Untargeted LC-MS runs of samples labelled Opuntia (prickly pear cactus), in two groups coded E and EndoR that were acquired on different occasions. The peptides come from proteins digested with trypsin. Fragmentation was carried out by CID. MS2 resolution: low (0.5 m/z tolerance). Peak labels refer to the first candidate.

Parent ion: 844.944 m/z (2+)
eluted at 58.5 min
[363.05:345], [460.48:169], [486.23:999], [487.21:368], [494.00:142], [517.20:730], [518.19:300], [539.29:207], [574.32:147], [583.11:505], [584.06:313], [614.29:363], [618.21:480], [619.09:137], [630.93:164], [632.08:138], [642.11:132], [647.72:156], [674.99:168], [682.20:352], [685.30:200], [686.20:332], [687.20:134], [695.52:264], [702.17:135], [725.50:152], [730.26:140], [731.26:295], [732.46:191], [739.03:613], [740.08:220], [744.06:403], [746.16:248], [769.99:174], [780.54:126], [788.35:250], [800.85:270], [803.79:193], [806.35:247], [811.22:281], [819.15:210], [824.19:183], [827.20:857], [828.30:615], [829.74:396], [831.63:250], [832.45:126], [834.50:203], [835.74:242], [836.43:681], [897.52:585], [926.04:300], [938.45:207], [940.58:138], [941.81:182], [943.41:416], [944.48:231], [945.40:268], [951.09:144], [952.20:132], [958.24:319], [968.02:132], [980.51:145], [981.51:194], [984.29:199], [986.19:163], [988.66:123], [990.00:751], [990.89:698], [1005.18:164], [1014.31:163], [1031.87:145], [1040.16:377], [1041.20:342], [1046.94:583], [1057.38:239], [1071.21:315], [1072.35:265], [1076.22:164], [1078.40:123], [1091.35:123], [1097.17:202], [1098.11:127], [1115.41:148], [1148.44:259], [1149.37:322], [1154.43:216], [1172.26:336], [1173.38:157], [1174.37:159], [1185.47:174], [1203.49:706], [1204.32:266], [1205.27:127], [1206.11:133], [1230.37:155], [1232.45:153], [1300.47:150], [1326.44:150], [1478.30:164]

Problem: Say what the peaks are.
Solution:
517.20	y5
618.21	y6
943.41	y9
744.06	y15²⁺
1172.26	b12
958.24	b10
1071.21	b11
518.19	y5 13C
731.26	y7
1072.35	b11 13C
746.16	b8
835.74	parent-H2O²⁺
944.48	y9 13C
1154.43	b12-H2O
674.99	b7
1014.31	y10
1173.38	b12 13C
1300.47	b14
1115.41	y11
619.09	y6 13C

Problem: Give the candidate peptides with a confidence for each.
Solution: DSQGADTAVLLTGATIR (0.99)

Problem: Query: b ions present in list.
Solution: b7, b8, b10, b11, b12 and b14.